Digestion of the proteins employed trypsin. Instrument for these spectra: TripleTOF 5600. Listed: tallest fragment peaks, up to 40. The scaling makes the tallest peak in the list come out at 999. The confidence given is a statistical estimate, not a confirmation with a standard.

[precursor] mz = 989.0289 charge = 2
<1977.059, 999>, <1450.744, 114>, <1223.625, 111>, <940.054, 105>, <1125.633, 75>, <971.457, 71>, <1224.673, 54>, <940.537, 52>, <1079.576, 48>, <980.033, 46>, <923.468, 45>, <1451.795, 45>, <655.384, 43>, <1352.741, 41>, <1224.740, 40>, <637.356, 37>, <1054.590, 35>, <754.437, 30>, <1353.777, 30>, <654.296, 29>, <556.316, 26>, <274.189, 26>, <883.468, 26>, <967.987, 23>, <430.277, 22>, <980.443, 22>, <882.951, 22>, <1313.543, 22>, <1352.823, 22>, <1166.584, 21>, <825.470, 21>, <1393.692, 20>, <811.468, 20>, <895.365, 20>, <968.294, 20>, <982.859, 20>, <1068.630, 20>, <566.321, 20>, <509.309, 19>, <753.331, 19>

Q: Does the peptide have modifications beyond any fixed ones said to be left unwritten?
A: Reportable modification: yes; phosphorylation on S18.

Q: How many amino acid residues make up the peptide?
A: 22 residues.

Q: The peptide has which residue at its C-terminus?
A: Residue: arginine (R).

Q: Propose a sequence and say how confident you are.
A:
* LVGTGVGAVGSGVGLVGS[Phospho]GVVR (0.99)

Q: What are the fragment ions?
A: 274.189 y2; 430.277 y4; 654.296 y6; 923.468 y9; 1079.576 y11; 1166.584 y12; 1223.625 y13; 1450.744 y16; 882.951 y20++; 655.384 b8; 754.437 b9; 811.468 b10; 1054.590 b13; 1224.673 b15; 556.316 y6-H3PO4; 1068.630 y12-H3PO4; 1125.633 y13-H3PO4; 1352.741 y16-H3PO4; 509.309 b6-H2O; 566.321 b7-H2O; 637.356 b8-H2O; 940.054 parent-H3PO4++; 980.033 parent-H2O++; 1977.059 parent

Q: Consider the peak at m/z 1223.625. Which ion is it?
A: m/z 1223.625 corresponds to y13, i.e. the last 13 residues (GSGVGLVGSGVVR), charge 1+.

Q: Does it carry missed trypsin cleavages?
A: There are none.

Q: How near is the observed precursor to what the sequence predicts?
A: The m/z calculates to 989.0301, so the error is -1.2 ppm.

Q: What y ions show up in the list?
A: y2, y4, y6, y9, y11, y12, y13, y16 and y20.